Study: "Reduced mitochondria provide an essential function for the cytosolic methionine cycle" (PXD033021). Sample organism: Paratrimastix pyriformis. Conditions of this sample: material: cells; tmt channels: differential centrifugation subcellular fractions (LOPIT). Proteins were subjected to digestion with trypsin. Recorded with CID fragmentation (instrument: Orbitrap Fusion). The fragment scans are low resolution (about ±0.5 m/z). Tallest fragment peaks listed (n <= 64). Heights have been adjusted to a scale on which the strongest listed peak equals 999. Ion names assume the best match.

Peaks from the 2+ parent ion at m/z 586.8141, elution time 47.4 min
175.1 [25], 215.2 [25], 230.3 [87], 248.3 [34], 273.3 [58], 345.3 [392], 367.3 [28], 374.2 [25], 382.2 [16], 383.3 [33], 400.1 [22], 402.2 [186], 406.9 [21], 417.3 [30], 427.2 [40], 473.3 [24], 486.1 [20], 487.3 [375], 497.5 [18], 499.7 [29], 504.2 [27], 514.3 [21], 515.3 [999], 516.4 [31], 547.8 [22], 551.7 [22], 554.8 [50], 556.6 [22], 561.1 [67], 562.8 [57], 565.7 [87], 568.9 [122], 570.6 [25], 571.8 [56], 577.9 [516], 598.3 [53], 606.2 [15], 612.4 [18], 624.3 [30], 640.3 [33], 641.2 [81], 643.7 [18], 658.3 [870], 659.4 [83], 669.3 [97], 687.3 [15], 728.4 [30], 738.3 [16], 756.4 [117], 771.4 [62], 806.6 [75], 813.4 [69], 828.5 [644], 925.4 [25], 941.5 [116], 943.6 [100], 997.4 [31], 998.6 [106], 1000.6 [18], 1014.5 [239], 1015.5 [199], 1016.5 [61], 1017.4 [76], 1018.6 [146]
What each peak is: y1 (175.1), y4 (417.3), y5 (504.2), y7 (658.3), y8 (771.4), y9 (828.5), b1 (345.3), b2 (402.2), b3 (515.3), b4 (612.4), b5 (669.3), b6 (756.4), b7 (813.4), b8 (941.5), b9 (998.6), y2-NH3 (215.2), y4-NH3 (400.1), y7-H2O (640.3), a2 (374.2), a3 (487.3), precursor-H2O(2+) (577.9), b3 iso1 (516.4), y7 iso1 (659.4)
Proposed peptide: (tmt)-DGLPGSGQGR
Confidence: 0.99
Alternative assignments: none
Modified residues: a TMT 6/10/11-plex tag on the N-terminus | Calculated monoisotopic mass: 1171.6148 Da | Precursor error: -1.0 ppm | Matched intensity: 69% | Bond coverage: 9 of 9 | Observed mass: 1171.614 Da | Residues whose order the peaks leave open: none